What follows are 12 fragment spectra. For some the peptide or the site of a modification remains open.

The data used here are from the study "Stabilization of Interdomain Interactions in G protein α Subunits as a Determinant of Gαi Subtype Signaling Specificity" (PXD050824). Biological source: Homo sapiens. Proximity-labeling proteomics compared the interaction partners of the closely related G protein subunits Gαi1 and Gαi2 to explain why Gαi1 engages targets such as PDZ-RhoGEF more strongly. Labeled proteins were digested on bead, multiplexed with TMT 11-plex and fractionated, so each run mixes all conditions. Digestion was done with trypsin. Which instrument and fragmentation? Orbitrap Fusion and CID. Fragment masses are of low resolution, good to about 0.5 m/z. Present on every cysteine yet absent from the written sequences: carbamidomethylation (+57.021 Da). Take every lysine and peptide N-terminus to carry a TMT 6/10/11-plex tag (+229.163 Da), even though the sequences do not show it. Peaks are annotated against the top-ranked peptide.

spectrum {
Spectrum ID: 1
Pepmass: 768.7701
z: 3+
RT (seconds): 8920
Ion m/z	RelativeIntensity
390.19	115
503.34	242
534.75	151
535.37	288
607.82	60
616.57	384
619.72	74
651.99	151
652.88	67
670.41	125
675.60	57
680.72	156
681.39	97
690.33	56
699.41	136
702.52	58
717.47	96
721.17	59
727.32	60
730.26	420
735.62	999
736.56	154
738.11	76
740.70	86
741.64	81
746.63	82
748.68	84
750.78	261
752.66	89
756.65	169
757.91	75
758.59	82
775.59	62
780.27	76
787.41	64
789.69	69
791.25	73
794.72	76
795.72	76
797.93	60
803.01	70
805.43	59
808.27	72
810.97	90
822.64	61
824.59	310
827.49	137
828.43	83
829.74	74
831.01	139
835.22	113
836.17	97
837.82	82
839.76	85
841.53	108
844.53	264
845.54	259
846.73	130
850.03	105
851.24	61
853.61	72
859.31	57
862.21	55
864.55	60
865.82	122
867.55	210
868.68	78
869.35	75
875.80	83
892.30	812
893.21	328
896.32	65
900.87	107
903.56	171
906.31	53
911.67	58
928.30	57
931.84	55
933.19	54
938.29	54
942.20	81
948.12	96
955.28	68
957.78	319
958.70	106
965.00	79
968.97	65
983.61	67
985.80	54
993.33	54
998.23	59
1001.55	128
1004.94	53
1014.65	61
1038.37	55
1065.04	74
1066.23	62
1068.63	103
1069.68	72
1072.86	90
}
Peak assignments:
y3 390.19
y4 503.34
b9++ or y5 616.57
b10++ 651.99
b4 670.41
b11++ 680.72
y6-H2O 699.41
y6 717.47
b12++ 730.26
y7-H2O 827.49
y7-H2O iso1 828.43
b14++ 844.53
b15-H2O++ 892.30
b16++ 957.78
y9 1001.55
b8 1068.63
b8 iso1 1069.68
Peptide: LDVLVNNAYAGVQTILNTR at M+1, almost certain, 99%
Cleavages seen: 9 of 18

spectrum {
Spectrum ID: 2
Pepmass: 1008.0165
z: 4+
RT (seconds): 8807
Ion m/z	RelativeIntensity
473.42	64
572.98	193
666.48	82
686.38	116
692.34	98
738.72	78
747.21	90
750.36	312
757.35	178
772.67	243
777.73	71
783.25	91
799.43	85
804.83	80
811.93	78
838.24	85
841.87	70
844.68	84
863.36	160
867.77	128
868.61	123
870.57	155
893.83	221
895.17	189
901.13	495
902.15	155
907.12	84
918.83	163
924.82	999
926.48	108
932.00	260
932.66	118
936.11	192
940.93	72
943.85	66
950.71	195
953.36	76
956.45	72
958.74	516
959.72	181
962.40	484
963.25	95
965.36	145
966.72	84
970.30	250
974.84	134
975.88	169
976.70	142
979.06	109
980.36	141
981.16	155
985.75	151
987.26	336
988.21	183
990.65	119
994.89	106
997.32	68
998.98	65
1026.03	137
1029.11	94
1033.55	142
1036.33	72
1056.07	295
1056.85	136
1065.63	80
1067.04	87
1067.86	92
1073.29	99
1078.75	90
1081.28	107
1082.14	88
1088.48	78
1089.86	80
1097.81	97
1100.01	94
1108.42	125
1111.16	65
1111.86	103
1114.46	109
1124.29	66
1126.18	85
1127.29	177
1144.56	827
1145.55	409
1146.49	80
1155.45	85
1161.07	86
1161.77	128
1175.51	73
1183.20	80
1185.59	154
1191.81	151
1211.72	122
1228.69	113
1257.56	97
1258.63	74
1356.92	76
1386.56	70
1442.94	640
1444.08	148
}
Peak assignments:
y6 750.36
b9++ 772.67
y7 863.36
b12++ or y18++ 958.74
y10 1144.56
y10 iso1 1145.55
y11 1257.56
b21++ 1386.56
b22++ 1442.94
Peptide: AQEDDLKWVEENVPSSVTDVALPALLDSDEER at M+1, highly likely, 90%
Cleavages seen: 5 of 31

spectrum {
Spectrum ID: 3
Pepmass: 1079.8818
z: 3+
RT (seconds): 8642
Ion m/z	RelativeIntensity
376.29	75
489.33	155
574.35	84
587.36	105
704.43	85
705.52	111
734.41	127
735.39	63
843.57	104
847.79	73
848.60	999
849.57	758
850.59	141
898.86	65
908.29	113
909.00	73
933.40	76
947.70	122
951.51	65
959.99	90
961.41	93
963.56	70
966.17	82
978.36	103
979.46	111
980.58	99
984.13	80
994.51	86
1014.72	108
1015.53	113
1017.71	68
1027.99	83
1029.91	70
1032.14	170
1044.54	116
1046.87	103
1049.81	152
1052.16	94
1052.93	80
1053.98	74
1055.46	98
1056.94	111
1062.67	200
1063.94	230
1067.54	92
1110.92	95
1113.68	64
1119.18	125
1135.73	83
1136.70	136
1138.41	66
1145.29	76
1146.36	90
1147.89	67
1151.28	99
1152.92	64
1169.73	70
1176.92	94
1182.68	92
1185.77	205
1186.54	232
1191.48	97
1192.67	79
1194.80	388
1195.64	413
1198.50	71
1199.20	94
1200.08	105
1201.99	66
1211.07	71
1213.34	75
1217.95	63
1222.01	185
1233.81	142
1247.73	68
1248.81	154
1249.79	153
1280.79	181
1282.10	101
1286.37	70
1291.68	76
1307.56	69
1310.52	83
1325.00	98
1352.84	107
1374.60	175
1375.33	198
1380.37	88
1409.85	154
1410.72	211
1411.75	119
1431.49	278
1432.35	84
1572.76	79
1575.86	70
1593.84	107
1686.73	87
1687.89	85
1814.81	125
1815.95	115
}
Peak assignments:
y2 489.33
b5 587.36
b6 734.41
b6 iso1 735.39
b14++ 843.57
y5 848.60
b15-H2O++ 898.86
b15++ 908.29
b8-H2O 933.40
y6 947.70
b18-H2O++ 1014.72
y7 1062.67
b20++ 1145.29
b21-H2O++ 1185.77
b21++ 1194.80
y9 1247.73
b11 1280.79
b23++ or y21++ 1325.00
b24++ 1374.60
b12 1409.85
b13 1572.76
b15 1814.81
b15 iso1 1815.95
Peptide: GAASAFGCDLTEYLESSGQDVPYVLK at M+2, highly likely, 95%
Cleavages seen: 12 of 25

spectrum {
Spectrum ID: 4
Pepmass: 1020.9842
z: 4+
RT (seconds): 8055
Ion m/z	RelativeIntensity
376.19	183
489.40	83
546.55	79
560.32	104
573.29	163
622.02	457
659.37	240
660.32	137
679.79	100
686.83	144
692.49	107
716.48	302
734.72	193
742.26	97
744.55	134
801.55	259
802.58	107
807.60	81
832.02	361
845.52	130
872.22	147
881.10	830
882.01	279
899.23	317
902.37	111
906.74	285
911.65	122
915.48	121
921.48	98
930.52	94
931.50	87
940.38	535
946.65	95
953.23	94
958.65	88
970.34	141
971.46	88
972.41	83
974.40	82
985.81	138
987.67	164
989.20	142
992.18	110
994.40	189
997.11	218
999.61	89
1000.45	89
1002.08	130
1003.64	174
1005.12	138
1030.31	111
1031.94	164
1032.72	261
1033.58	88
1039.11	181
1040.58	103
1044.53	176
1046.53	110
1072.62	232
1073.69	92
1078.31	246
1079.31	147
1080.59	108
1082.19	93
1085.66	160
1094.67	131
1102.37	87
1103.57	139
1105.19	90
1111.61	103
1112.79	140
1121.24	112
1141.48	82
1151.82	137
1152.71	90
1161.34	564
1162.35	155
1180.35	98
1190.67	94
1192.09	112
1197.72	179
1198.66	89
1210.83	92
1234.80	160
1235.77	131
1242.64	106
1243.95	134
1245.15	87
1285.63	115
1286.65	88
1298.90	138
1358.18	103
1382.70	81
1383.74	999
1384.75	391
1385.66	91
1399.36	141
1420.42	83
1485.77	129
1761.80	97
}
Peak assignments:
y1 376.19
y2 489.40
y3 546.55
b3 573.29
y10++ 622.02
y5 744.55
y6 801.55
y6 iso1 802.58
b14++ 881.10
y15++ 911.65
b7 915.48
y7 930.52
y16++ 940.38
y8-H2O 1040.58
b8 1044.53
b18++ 1102.37
y19++ 1112.79
y20++ 1161.34
y21++ 1234.80
y10 1242.64
b10 1285.63
b10 iso1 1286.65
y22++ 1298.90
b24++ 1420.42
b12 1485.77
Peptide: EVDPSTGELQSLQM[+15.9949]PESEGPSS[+79.9663]LDPSQEGPTGLK, about even, 40%; alternatively EVDPSTGELQSLQM[+15.9949]PESEGPS[+79.9663]SLDPSQEGPTGLK, less likely, 35%; alternatively EVDPSTGELQSLQM[+15.9949]PES[+79.9663]EGPSSLDPSQEGPTGLK, less likely, 20%

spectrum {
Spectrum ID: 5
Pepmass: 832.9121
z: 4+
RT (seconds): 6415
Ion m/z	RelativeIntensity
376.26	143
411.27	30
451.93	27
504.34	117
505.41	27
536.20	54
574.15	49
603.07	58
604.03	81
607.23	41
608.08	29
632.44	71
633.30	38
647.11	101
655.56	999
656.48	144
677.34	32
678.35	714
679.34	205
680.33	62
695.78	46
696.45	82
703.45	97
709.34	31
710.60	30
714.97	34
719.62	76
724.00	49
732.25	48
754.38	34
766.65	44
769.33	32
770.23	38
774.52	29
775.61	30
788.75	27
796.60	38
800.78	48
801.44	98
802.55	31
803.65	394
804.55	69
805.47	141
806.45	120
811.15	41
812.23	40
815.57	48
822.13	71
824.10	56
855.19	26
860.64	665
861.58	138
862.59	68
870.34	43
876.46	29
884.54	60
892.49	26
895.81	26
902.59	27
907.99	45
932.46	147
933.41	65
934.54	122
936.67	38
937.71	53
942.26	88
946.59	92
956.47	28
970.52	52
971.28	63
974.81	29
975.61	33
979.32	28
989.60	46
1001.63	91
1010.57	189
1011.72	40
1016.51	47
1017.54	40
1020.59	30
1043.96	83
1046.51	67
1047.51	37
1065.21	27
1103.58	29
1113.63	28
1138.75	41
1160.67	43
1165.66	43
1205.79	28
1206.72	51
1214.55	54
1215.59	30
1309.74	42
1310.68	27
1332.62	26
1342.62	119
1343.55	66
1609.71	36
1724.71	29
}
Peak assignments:
y1 376.26
y2 504.34
y2 iso1 505.41
y3 632.44
y3 iso1 633.30
y11++ 655.56
b4 678.35
b4 iso1 679.34
y4 703.45
y5 774.52
y14++ 803.65
b15++ 805.47
y16++ 860.64
y6-H2O 884.54
y6 902.59
y17++ 942.26
b19++ 946.59
y18++ 970.52
b20-H2O++ 1001.63
b20++ 1010.57
b8 1016.51
b9 1103.58
y22++ 1113.63
b10 1160.67
y11 1309.74
y11 iso1 1310.68
b12 1332.62
b15 1609.71
Peptide: DFGEPGPSSGN[+0.9840]GGGYGGPAQPPAAAQAAQQK, highly likely, 95%
Cleavages seen: 17 of 30

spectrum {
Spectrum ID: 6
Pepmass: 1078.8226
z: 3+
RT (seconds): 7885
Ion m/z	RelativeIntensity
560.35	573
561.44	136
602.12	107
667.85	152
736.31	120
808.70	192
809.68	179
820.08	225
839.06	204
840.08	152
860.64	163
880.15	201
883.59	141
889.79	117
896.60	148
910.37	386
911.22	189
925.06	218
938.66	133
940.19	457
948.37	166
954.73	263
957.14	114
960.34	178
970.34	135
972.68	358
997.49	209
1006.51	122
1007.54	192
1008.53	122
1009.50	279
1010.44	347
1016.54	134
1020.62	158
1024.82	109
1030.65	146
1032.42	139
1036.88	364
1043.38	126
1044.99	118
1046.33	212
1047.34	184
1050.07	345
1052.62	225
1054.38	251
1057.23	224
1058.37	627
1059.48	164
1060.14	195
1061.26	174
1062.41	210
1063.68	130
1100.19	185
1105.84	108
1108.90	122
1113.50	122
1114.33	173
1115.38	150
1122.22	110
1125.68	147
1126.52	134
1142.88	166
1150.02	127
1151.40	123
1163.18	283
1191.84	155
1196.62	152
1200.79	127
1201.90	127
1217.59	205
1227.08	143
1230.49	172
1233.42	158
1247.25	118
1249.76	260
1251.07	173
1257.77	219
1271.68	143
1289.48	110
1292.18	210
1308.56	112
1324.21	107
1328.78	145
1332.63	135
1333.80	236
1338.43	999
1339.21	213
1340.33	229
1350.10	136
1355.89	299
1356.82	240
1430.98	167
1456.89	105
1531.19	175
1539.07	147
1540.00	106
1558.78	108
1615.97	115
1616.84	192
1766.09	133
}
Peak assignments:
b4 560.35
b4 iso1 561.44
y15++ 808.70
y9 910.37
y9 iso1 911.22
y19++ 997.49
b7 1006.51
y10 1009.50
y12 1332.63
y14 1558.78
Peptide: ASGDPYWAYSGAYGPEHWVTSSVSCGGR at M+1, almost certain, 99%
Cleavages seen: 8 of 27

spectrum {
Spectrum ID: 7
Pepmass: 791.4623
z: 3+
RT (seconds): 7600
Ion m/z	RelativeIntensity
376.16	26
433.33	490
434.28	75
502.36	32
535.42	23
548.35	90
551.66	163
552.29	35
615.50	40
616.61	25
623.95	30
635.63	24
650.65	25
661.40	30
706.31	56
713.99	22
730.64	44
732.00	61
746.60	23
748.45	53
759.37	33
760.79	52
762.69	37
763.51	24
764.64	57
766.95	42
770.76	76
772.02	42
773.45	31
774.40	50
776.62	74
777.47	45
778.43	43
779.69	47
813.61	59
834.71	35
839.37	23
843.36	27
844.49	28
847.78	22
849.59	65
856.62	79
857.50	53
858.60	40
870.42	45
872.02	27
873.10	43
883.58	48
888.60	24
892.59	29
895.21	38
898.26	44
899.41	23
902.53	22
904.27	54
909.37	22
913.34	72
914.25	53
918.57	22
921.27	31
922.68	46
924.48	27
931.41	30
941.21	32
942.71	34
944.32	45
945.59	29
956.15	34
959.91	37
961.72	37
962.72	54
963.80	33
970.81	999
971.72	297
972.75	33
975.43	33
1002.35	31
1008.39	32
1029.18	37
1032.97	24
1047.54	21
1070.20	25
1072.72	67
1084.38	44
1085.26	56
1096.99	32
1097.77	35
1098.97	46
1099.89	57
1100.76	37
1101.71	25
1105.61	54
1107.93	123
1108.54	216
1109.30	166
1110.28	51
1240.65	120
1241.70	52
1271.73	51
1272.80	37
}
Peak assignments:
y2 433.33
y2 iso1 434.28
b3 502.36
y3 548.35
b8++ 551.66
b4 615.50
y4 661.40
y5 748.45
y6 849.59
b6 888.60
y7 962.72
y7 iso1 963.80
b16++ 970.81
Peptide: SANICIGRPVLLTSLN[+0.9840]GK, almost certain, 99%
Cleavages seen: 10 of 17

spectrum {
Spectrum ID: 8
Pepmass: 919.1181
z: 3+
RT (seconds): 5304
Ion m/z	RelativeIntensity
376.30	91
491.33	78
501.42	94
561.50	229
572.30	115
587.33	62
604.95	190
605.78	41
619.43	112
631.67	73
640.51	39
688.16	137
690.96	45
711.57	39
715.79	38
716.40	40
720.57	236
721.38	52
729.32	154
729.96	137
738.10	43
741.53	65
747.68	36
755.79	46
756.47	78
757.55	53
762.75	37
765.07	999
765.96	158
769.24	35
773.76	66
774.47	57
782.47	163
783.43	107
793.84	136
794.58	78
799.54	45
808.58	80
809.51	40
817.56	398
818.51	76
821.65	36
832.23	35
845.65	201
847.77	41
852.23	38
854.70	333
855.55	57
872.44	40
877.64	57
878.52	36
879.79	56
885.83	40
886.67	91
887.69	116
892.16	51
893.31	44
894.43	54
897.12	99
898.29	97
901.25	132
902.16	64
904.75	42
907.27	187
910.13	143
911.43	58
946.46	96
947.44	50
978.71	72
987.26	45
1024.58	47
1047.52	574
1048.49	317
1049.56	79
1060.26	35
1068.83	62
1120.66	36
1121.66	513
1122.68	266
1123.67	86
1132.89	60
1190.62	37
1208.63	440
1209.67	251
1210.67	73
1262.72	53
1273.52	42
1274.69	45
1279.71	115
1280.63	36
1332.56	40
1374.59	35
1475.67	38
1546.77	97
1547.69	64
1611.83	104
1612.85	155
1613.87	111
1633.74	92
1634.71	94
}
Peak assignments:
y1 376.30
y2 491.33
y7++ 561.50
y8++ 604.95
y3 619.43
b10++ 688.16
y10++ 690.96
b11-H2O++ 729.32
y11++ 741.53
b12-H2O++ 765.07
y4 782.47
y4 iso1 783.43
b13++ 817.56
y13-H2O++ 845.65
y13++ 854.70
y5-NH3 894.43
y5 911.43
b6 946.46
b6 iso1 947.44
y6 1024.58
b7 1047.52
b7 iso1 1048.49
y7 1121.66
y7 iso1 1122.68
y8 1208.63
y8 iso1 1209.67
y9-NH3 1262.72
b9 1273.52
y9 1279.71
y9 iso1 1280.63
b10 1374.59
b11 1475.67
b12 1546.77
b12 iso1 1547.69
b13 1633.74
b13 iso1 1634.71
Peptide: ENSQEETPETTASPIEYQDK at M+1, almost certain, 99%
Cleavages seen: 13 of 19

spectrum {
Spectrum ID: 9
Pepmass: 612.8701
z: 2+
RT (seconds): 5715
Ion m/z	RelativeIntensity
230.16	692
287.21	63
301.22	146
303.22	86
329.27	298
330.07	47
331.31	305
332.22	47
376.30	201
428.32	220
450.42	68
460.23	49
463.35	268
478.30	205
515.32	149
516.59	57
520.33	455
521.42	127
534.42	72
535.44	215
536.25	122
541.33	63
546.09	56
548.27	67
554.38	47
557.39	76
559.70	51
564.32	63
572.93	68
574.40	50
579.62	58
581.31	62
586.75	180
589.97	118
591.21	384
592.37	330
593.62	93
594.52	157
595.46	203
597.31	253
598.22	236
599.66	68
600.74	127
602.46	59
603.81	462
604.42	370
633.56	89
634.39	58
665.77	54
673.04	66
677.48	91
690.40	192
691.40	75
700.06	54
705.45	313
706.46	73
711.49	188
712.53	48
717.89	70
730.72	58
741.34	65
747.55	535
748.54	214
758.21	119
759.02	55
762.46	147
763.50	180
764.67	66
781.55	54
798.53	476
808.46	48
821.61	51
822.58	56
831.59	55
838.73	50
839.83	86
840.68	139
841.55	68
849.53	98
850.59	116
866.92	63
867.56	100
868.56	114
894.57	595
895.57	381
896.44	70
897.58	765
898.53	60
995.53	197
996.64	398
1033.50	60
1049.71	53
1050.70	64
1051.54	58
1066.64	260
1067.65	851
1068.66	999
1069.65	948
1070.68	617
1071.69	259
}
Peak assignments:
a1 303.22
b1 331.31
y1 376.30
a2 450.42
b2-H2O 460.23
y2 463.35
b2 478.30
y3 520.33
y3 iso1 521.42
b3 535.44
b4-H2O 574.40
parent-H2O++ 603.81
y4 633.56
a5 677.48
y5 690.40
y5 iso1 691.40
b5 705.45
b5 iso1 706.46
y6 747.55
y6 iso1 748.54
b6 762.46
b7-H2O 831.59
b7 849.53
y7 894.57
y7 iso1 895.57
Peptide: TFGGLGSK, almost certain, 99%
Cleavages seen: 7 of 7
Cleavage: one end was not made by the enzyme

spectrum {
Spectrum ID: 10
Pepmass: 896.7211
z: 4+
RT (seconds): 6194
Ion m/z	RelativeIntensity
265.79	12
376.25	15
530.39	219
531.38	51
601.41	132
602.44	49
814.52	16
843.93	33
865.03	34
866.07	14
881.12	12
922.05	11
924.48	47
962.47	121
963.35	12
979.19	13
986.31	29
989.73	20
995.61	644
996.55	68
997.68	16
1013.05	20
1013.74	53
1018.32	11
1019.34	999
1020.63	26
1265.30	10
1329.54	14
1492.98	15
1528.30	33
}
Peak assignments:
y1 376.25
y3 530.39
y3 iso1 531.38
y4 601.41
y4 iso1 602.44
b21+++ 924.48
b22+++ 962.47
b23+++ 995.61
b14-H2O++ 1013.74
b24+++ 1019.34
Peptide: N[+0.9840]HKEEMSQLTGQNSGDVNVEINVAPGK, about even, 50%; alternatively NHKEEMSQLTGQ[+0.9840]NSGDVNVEINVAPGK, less likely, 10%; alternatively NHKEEMSQ[+0.9840]LTGQNSGDVNVEINVAPGK, less likely, 10%; alternatively NHKEEMSQLTGQN[+0.9840]SGDVNVEINVAPGK, less likely, 10%; alternatively something else, less likely, 20%

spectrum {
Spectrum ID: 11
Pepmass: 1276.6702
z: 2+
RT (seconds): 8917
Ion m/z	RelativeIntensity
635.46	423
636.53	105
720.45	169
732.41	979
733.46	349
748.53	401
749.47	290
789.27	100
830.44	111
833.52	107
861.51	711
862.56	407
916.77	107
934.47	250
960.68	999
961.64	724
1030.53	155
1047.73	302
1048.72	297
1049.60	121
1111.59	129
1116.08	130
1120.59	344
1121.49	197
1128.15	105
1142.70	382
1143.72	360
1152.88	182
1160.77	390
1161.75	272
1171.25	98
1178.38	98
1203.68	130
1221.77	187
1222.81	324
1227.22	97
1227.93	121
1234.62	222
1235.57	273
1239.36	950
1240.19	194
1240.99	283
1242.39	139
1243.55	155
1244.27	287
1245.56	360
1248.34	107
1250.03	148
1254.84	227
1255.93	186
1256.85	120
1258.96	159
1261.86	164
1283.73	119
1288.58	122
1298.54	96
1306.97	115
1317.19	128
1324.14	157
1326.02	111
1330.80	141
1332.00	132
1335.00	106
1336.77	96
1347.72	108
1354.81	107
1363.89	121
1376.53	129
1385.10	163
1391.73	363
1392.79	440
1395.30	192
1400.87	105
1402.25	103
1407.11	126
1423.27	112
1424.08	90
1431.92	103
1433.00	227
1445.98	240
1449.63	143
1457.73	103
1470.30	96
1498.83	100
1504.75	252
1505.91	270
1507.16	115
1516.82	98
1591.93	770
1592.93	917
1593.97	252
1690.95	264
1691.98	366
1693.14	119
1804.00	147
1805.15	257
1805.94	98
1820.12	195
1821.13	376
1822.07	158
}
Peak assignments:
b4 635.46
b4 iso1 636.53
a5 720.45
y8 732.41
y8 iso1 733.46
b5 748.53
y9-NH3 830.44
a6 833.52
b6 861.51
b6 iso1 862.56
y10 934.47
b7 960.68
b7 iso1 961.64
b8 1047.73
y11 1120.59
y11 iso1 1121.49
b9-H2O 1142.70
b9 1160.77
b9 iso1 1161.75
y12 1221.77
b11 1330.80
b11 iso1 1332.00
y14 1391.73
b12 1431.92
y15 1504.75
y15 iso1 1505.91
y16 1591.93
y16 iso1 1592.93
y17 1690.95
y18 1804.00
b15 1820.12
Peptide: FSGNLLVSLLGTWSDTSSGGPAR at M+1, highly likely, 90%
Cleavages seen: 10 of 22

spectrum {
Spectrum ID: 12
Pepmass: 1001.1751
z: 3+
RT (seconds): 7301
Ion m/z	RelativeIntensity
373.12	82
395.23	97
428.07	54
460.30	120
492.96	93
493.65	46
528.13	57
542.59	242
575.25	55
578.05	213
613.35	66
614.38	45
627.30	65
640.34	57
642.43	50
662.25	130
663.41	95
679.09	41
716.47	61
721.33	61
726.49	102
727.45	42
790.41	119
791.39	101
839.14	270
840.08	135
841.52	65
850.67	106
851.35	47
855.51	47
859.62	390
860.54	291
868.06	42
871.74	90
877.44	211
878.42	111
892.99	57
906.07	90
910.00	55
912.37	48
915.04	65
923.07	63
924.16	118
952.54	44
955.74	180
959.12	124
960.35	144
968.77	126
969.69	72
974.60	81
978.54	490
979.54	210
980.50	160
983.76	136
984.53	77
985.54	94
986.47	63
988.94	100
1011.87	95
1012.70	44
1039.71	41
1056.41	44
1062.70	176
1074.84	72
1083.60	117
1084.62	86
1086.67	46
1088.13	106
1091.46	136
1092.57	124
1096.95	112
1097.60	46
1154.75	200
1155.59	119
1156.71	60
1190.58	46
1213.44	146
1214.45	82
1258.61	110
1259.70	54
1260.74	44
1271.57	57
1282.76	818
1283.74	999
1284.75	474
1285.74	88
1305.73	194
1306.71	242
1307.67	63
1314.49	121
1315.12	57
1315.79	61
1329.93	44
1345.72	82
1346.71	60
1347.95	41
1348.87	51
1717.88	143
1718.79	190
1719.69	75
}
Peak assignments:
y4 460.30
b8++ 492.96
y5 575.25
b10++ 578.05
b5 613.35
y6 662.25
b6 726.49
b6 iso1 727.45
y7 790.41
y16-H2O++ 850.67
b7 855.51
y16++ 859.62
y8 877.44
y8 iso1 878.42
b16++ 906.07
y17-H2O++ 915.04
y17++ 924.16
b17++ 955.74
y9 978.54
y9 iso1 979.54
b19++ 1062.70
b9 1083.60
b9 iso1 1084.62
y10 1091.46
b10 1154.75
b10 iso1 1155.59
y11 1190.58
y24++ 1258.61
b11 1283.74
b11 iso1 1284.75
y12 1305.73
y16 1717.88
Peptide: APSAGLEEVAQ[+0.9840]PESVDVITSQSDSPTR at M+1, about even, 60%; alternatively APSAGLEEVAQPESVDVITSQSDSPTR at M+2, less likely, 30%